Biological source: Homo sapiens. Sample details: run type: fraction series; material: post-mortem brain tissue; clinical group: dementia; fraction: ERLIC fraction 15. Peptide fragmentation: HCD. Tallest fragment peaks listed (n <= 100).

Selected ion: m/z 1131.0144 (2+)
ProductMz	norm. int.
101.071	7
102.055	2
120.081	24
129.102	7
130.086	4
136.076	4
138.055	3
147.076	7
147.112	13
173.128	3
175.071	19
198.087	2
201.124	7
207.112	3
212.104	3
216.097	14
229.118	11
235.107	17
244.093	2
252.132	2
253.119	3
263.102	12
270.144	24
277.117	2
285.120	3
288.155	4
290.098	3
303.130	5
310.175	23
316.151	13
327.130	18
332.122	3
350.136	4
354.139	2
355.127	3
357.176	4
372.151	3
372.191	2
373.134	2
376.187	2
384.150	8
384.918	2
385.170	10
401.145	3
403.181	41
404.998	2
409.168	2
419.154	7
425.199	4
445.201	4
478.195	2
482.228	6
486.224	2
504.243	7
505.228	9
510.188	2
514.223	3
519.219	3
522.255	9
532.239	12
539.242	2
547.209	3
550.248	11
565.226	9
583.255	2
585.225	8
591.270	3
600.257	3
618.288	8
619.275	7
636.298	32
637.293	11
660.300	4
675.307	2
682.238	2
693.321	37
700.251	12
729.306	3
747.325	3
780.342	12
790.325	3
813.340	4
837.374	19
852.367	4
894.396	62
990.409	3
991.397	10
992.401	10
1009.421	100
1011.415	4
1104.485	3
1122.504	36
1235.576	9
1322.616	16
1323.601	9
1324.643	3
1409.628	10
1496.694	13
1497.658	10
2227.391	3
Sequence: SSLDFSQSSSLLN[+0.9840]GGSGPGGDYK
Confidence: high, 99%
Theoretical neutral mass: 2260.0132 Da
Mass error: +0.5 ppm
Intensity explained: 81%
Backbone bonds with an ion: 21 of 22
Neutral mass: 2260.014 Da
Order taken from the database: none
Explained peaks:
y11 1009.421
y10 894.396
b4 403.181
y7 693.321
y12 1122.504
y6 636.298
Imm-F 120.081
b3-18 270.144
y2 310.175
y9 837.374
b2 175.071
int(PGGD) 327.130
int(FS) 235.107
y14 1322.616
int(SQ) 216.097
y1 147.112
int(SLD) 316.151
y16 1496.694
int(DF) 263.102
y8 780.342
b5-18 532.239
int(LD) 229.118
b5 550.248
b6 637.293
y15 1409.628
y11-17 992.401
y11-18 991.397
b4-18 385.170
y13 1235.576
a5 522.255
y13(2+) 618.288
y1-18 129.102
a2 147.076
int(SL) 201.124
Imm-Q 101.071
b6-18 619.275
y4 482.228
int(SQS) 303.130
y1-17 130.086
int(DFS) 350.136
Imm-Y 136.076
b3 288.155
b8 852.367
y3 425.199
int(SL-28) 173.128
y12-18 1104.485
int(DFS-18) 332.122
int(SQS-18) 285.120
b7-18 747.325
int(FS-28) 207.112
int(GPG) 212.104
y5 539.242
y7-18 675.307
int(DFSQ) 478.195
int(LDF) 376.187
int(SQ-18) 198.087